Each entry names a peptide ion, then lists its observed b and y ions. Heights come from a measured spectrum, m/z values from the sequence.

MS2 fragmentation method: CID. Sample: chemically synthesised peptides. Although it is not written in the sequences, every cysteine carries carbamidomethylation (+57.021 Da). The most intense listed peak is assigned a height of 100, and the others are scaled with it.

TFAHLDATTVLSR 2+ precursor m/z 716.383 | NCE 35
249.123; 2% "b2"
262.151; 2% "y2"
320.160; 1% "b3"
338.703; 2% "y6(2+)"
375.235; 7% "y3"
429.211; 10% "b8(2+)"
457.219; 17% "b4"
474.303; 5% "y4"
556.807; 74% "y10(2+)"
570.303; 28% "b5"
575.351; 14% "y5"
585.811; 3% "b11(2+)"
592.325; 31% "y11(2+)"
629.327; 1% "b12(2+)"
665.859; 6% "y12(2+)"
676.399; 17% "y6"
685.330; 19% "b6"
747.436; 29% "y7"
756.367; 7% "b7"
857.415; 4% "b8"
862.463; 100% "y8"
958.463; 3% "b9"
975.547; 81% "y9"
1057.531; 4% "b10"
1112.606; 13% "y10"
1170.615; 4% "b11"
1183.643; 8% "y11"
1257.647; 2% "b12"

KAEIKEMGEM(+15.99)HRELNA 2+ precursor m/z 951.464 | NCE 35
329.182; 6% "b3"
442.266; 16% "b4"
508.235; 2% "y8(2+)"
570.361; 21% "b5"
582.275; 1% "b10(2+)"
602.326; 31% "y5"
650.805; 1% "b11(2+)"
666.787; 5% "y11(2+)"
699.404; 14% "b6"
728.855; 13% "b12(2+)"
730.835; 6% "y12(2+)"
739.385; 32% "y6"
787.377; 22% "y13(2+)"
793.377; 22% "b13(2+)"
849.919; 61% "b14(2+)"
851.898; 13% "y14(2+)"
886.420; 6% "y7"
887.466; 40% "b8"
906.940; 100% "b15(2+)"
1015.463; 2% "y8"
1163.543; 11% "b10"
1203.525; 28% "y10"
1300.602; 17% "b11"
1332.567; 30% "y11"
1456.703; 2% "b12"
1460.662; 14% "y12"
1573.746; 6% "y13"

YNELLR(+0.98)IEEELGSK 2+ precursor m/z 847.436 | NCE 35
278.114; 10% "b2"
291.166; 13% "y3"
404.250; 14% "y4"
407.156; 16% "b3"
452.735; 4% "y8(2+)"
520.240; 23% "b4"
533.293; 17% "y5"
587.819; 6% "y10(2+)"
633.324; 39% "b5"
644.361; 5% "y11(2+)"
645.814; 2% "b10(2+)"
662.336; 31% "y6"
708.883; 5% "y12(2+)"
765.904; 3% "y13(2+)"
774.383; 7% "b13(2+)"
790.409; 17% "b6"
791.378; 91% "y7"
903.493; 12% "b7"
904.462; 100% "y8"
1032.536; 9% "b8"
1061.547; 67% "y9"
1161.579; 5% "b9"
1174.631; 43% "y10"
1287.715; 21% "y11"
1290.621; 9% "b10"
1403.705; 16% "b11"
1416.758; 9% "y12"
1460.727; 5% "b12"
1530.801; 3% "y13"
1547.759; 3% "b13"

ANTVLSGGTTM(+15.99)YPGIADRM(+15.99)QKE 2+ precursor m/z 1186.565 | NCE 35
499.287; 8% "b5"
551.249; 4% "y4"
586.320; 8% "b6"
643.341; 46% "b7"
707.350; 54% "y5"
822.377; 12% "y6"
893.415; 31% "y7"
902.458; 4% "b10"
937.425; 42% "y17(2+)"
993.967; 31% "y18(2+)"
1006.499; 8% "y8"
1043.501; 12% "y19(2+)"
1049.493; 8% "b11"
1063.520; 27% "y9"
1094.025; 23% "y20(2+)"
1113.038; 31% "b21(2+)"
1151.046; 12% "y21(2+)"
1160.573; 100% "y10"
1212.557; 15% "b12"
1323.636; 35% "y11"
1470.672; 8% "y12"
1479.715; 8% "b15"
1550.752; 4% "b16"
1665.779; 23% "b17"
1672.767; 4% "y14"
1786.810; 15% "y16"
1873.842; 12% "y17"

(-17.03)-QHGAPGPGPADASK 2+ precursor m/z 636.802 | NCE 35
234.145; 1% "y2"
249.098; 13% "b2"
305.182; 4% "y3"
306.120; 32% "b3"
377.157; 40% "b4"
420.209; 2% "y4"
448.727; 3% "y10(2+)"
474.210; 1% "b5"
484.246; 1% "y11(2+)"
491.246; 5% "y5"
531.231; 6% "b6"
563.749; 1% "b13(2+)"
588.299; 3% "y6"
628.284; 17% "b7"
685.305; 3% "b8"
742.373; 8% "y8"
799.394; 5% "y9"
853.395; 2% "b10"
896.447; 100% "y10"
967.484; 3% "y11"
968.422; 7% "b11"
1024.506; 8% "y12"
1039.459; 2% "b12"
1126.491; 3% "b13"

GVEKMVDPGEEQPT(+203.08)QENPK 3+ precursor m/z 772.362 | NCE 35
244.166; 5% "y2"
358.208; 7% "y3"
414.235; 3% "b4"
457.226; 1% "b9(2+)"
487.251; 6% "y4"
508.748; 25% "y7(2+)"
521.747; 6% "b10(2+)"
545.275; 3% "b5"
572.778; 12% "y8(2+)"
586.269; 21% "b11(2+)"
615.310; 5% "y5"
637.299; 7% "y9(2+)"
644.344; 51% "b6"
650.298; 76% "b12(2+)"
698.824; 73% "b13(2+)"
701.820; 2% "y10(2+)"
759.371; 100% "b7"
836.371; 41% "y13(2+)"
885.905; 3% "y14(2+)"
913.445; 4% "b9"
914.917; 5% "b15(2+)"
919.437; 2% "y6"
951.425; 2% "y15(2+)"
979.438; 5% "b16(2+)"
1015.473; 1% "y16(2+)"
1016.490; 50% "y7"
1036.460; 7% "b17(2+)"
1042.487; 17% "b10"
1129.528; 2% "y18(2+)"
1144.548; 5% "y8"
1171.530; 14% "b11"
1273.591; 1% "y9"
1299.589; 24% "b12"